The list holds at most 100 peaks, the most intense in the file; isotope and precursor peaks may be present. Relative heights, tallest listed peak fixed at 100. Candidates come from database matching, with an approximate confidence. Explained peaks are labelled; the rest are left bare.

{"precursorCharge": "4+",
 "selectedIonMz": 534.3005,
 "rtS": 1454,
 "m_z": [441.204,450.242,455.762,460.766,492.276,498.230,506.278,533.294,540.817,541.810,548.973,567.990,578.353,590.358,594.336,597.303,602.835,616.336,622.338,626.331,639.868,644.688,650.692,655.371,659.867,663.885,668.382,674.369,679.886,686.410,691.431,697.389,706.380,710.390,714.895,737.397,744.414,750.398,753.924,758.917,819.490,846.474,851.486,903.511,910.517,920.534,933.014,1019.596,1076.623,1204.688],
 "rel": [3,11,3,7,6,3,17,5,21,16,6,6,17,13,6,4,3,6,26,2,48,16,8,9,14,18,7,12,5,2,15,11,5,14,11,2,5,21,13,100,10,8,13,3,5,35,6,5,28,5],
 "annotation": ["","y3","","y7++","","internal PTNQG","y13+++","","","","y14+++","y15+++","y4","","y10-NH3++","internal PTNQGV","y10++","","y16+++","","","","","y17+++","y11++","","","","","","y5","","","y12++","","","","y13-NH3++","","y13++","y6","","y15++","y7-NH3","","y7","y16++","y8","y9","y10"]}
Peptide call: GIVYGKPTNQGVTQLKFQR
Confidence: 99%
Modified residues: none
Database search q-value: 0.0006

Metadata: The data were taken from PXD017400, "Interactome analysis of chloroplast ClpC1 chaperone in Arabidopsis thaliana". Derived from Arabidopsis thaliana. Protein digestion was performed with trypsin. The mass spectrometer was Q Exactive.